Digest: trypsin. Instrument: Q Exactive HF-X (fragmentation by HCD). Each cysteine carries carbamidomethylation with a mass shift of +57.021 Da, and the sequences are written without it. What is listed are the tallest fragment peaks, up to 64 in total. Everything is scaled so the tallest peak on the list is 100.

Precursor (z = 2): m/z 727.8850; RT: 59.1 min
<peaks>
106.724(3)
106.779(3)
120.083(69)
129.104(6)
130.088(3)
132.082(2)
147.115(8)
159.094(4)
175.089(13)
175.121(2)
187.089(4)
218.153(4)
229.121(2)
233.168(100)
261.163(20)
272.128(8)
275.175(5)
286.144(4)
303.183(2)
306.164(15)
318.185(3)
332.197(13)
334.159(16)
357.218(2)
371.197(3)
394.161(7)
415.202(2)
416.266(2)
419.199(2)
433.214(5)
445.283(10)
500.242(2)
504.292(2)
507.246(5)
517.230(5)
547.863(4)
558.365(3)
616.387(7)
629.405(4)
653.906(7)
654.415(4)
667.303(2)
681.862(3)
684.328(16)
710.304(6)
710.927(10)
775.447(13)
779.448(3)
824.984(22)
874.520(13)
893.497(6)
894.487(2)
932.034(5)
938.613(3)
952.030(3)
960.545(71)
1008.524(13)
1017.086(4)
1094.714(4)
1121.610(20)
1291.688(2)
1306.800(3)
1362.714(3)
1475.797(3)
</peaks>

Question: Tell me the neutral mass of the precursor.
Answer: Using (m/z − 1.00728) × 2, the mass is 1453.755 Da.

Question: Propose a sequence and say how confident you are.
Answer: FWLDNYSLLQR (0.99)

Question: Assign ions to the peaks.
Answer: {"120.083": "immonium F", "159.094": "immonium W", "175.121": "y1", "303.183": "y2", "306.164": "a2", "334.159": "b2", "415.202": "int(WLD)", "416.266": "y3", "616.387": "y5", "779.448": "y6", "893.497": "y7", "1008.524": "y8", "1121.610": "y9"}

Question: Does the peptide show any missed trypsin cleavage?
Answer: No missed sites.